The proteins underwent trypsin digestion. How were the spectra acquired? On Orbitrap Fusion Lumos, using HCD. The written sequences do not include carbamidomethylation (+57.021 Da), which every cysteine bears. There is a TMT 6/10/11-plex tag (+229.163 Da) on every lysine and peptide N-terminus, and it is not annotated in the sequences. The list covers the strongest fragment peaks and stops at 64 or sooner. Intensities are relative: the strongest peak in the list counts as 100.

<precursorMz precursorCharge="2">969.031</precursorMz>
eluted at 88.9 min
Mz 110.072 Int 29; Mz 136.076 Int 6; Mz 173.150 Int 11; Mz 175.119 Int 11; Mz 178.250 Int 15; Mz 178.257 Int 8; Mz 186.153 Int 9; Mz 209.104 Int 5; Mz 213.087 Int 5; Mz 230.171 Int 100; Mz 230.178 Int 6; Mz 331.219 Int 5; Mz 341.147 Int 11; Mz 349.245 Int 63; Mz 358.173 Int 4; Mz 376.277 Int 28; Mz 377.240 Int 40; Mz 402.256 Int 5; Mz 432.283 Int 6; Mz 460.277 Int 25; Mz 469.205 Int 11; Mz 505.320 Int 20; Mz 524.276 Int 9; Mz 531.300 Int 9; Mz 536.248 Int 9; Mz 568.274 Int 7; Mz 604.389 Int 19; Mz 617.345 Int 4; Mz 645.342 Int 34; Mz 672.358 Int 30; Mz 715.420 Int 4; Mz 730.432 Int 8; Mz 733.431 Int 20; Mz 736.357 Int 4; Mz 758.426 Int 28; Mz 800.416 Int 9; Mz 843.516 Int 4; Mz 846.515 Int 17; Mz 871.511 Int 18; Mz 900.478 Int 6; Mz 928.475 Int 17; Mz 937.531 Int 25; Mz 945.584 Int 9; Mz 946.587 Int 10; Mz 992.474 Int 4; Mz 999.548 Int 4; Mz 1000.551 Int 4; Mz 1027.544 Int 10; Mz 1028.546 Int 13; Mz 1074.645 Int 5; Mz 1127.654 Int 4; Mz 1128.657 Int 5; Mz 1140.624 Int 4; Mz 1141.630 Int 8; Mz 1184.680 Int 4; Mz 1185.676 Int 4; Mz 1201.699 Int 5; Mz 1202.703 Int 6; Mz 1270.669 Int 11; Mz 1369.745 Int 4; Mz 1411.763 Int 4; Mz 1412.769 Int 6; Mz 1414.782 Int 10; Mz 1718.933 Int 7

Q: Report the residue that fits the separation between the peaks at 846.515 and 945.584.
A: Observed difference: 99.069. Matching residue: valine (V). Residue mass: 99.068.

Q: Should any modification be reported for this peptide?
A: Yes, modified as follows: oxidation on M2.

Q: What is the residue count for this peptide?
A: 12 residues in total.

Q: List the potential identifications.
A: FM[+15.9949]PDQQVIEVEK [very high]

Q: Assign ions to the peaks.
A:
376.277	y_1
505.320	y_2
604.389	y_3
733.431	y_4
846.515	y_5
945.584	y_6
1201.699	y_8
377.240	b_1
524.276	b_2
736.357	b_4
992.474	b_6
715.420	y_4-H2O
1184.680	y_8-NH3
460.277	b_2-CH4SO
672.358	b_4-CH4SO
800.416	b_5-CH4SO
928.475	b_6-CH4SO
1027.544	b_7-CH4SO
1140.624	b_8-CH4SO
349.245	a_1
341.147	internal PDQ
469.205	internal PDQQ
568.274	internal PDQQV
230.171	cleaved tag
946.587	y_6+i
1185.676	y_8-NH3+i
1202.703	y_8+i

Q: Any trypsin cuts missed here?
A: Zero.